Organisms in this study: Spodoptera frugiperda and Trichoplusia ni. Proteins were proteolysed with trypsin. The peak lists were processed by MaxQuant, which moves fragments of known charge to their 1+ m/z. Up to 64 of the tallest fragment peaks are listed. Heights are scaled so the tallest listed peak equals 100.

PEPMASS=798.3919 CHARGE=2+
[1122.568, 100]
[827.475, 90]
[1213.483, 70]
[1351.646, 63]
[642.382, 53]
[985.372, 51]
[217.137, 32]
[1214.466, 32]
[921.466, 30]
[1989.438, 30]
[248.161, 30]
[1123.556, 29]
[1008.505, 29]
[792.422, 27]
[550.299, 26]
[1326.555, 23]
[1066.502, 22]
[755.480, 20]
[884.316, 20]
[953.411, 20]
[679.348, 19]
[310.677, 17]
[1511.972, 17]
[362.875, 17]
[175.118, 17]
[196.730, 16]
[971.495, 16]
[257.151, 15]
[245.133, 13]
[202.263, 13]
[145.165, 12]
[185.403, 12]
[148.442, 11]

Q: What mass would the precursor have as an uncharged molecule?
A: 1594.769 Da; that is (m/z − 1.00728) times 2.

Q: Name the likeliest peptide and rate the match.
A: LMTQNSELEEVFR
Probability: 0.99
Not ruled out: none found

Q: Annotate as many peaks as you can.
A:
175.118: y1
217.137: a2
245.133: b2
550.299: y4
679.348: y5
792.422: y6
921.466: y7
1008.505: y8
1351.646: y11

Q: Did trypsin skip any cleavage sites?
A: There are none.

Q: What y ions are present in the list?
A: y1, y4, y5, y6, y7, y8 and y11.

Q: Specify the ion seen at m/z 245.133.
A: m/z: 245.133 | Ion: b2 | Description: the first 2 residues (LM), charge 1+

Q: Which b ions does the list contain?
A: b2.